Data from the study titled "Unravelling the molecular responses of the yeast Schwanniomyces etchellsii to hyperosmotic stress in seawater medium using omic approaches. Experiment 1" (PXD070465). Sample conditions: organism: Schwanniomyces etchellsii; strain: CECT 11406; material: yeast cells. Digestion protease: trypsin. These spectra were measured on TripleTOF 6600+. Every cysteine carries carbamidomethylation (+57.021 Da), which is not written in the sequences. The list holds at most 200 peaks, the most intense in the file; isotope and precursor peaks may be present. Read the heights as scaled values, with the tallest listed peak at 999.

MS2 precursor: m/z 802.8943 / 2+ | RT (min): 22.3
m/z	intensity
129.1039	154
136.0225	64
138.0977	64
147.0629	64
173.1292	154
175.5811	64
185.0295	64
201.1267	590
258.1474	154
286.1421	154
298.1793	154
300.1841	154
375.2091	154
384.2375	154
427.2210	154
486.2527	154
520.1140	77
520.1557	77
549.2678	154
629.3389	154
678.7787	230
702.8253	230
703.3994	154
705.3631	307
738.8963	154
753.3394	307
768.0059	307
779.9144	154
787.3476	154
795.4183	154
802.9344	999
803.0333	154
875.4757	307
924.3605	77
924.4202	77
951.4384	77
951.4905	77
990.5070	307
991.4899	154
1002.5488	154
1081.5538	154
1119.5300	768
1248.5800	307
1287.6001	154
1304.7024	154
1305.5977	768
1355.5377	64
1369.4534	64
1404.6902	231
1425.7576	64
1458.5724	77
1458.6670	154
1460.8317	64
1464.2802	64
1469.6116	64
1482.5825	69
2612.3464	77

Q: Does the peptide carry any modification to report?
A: Negative.

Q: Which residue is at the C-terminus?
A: K (lysine).

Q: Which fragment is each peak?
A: {"549.2678": "y4", "705.3631": "y6 +GV", "875.4757": "y8 +GL", "990.5070": "y9 +D", "1119.5300": "y10 +E", "1248.5800": "y11 +E", "1305.5977": "y12 +G", "1404.6902": "y13 +V", "702.8253": "y13^2+", "201.1267": "b2 +SI", "486.2527": "b5 +VGE", "787.3476": "b8 +EDG", "1458.6670": "b14", "129.1039": "y1-H2O", "1287.6001": "y12-H2O", "173.1292": "a2", "286.1421": "int. VGE"}

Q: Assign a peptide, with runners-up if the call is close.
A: SIVGEEDGLGVECLK
Certainty: 0.99

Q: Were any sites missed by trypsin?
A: Missed sites: 0.